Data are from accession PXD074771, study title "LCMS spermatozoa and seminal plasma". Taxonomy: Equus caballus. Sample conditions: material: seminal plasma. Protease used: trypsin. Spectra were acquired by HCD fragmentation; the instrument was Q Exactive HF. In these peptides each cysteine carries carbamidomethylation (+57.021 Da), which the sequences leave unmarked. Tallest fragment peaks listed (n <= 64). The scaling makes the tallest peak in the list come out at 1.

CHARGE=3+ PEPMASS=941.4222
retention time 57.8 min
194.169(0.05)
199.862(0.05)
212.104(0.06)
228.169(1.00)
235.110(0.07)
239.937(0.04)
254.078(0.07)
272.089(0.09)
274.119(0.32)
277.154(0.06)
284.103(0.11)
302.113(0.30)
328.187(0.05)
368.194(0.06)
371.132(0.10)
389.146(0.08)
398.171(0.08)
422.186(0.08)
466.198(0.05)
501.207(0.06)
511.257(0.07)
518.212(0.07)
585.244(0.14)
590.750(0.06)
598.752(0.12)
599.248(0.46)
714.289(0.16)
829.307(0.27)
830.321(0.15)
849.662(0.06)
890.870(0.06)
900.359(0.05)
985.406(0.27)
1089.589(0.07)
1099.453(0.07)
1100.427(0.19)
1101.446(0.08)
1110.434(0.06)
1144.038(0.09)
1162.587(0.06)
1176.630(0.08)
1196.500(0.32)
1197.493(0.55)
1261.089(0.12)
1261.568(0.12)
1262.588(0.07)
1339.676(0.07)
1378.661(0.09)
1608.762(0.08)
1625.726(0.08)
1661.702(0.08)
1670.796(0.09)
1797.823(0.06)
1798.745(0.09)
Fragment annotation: y3 (422.186); y4 (585.244); y5 (714.289); y6 (829.307); y8 (985.406); y9 (1100.427); y10 (1197.493); y10++ (599.248); y14 (1661.702); y15 (1798.745); y19++ (1144.038); y21++ (1261.089); b2 (302.113); b3 (389.146); y15-H2O++ (890.870); b2-H2O (284.103); b3-H2O (371.132); b4-H2O (518.212); a2 (274.119); int(SF) (235.110); int(YL) (277.154); int(SFY) (398.171); int(SFYL) (511.257)
Shortlist:
1. DWSFYLLVHTDFTPN[+0.9840]GVDEYSCR [0.95]
PTMs: deamidation on N15
Error: +4.2 ppm
Share of listed intensity explained: 53%
Taxon: Equus caballus
Measured neutral mass: 2821.245 Da
Order not shown by the fragments: D1-W2, Y5-V8, T10-T13, G16-V17, S21-R23